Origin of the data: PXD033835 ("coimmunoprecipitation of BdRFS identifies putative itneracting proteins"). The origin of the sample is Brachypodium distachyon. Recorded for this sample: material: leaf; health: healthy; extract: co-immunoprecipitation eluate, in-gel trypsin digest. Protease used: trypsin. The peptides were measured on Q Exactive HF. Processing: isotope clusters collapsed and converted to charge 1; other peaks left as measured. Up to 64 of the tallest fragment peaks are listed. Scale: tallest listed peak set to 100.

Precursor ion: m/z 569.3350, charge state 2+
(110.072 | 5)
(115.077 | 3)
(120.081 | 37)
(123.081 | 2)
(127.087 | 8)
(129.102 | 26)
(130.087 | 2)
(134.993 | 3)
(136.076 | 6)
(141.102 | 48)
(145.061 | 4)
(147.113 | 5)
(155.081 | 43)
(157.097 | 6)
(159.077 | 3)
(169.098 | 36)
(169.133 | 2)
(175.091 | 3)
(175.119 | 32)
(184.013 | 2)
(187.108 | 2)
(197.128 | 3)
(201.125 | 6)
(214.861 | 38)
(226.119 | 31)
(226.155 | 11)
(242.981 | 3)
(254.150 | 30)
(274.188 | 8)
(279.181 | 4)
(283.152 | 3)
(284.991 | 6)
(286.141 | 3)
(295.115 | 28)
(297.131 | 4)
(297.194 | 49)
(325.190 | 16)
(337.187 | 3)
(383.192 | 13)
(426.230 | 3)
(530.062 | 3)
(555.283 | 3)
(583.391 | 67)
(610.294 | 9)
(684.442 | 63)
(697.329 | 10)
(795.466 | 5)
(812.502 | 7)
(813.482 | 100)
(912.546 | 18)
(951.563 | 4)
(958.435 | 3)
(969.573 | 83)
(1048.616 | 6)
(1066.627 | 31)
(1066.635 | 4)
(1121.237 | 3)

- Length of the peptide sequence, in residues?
  The peptide is 11 residues long.

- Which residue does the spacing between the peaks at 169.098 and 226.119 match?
  Measured gap 57.021 versus residue mass 57.021: a match to glycine (G).

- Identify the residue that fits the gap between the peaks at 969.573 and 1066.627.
  Delta = 97.054; match: proline (P) (residue mass 97.053).

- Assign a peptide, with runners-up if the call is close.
  APGVQ[Deamidated]TPVIVR (very strong)

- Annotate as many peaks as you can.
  {"int PG-CO": 127.09, "int GV-CO": 129.10, "a2": 141.10, "int PG": 155.08, "int GV": 157.10, "b2": 169.10, "int PV-CO": 169.13, "y1": 175.12, "int PV": 197.13, "b3": 226.12, "int PGV": 254.15, "y2": 274.19, "int GVQ[Deamidated]": 286.14, "a4": 297.19, "b4": 325.19, "int PGVQ[Deamidated]": 383.19, "b6": 555.28, "y5": 583.39, "y6": 684.44, "y7-H2O": 795.47, "y7": 813.48, "y8": 912.55, "y9-H2O": 951.56, "y9": 969.57, "y10-H2O": 1048.62, "y10": 1066.63}

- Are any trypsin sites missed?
  There are none.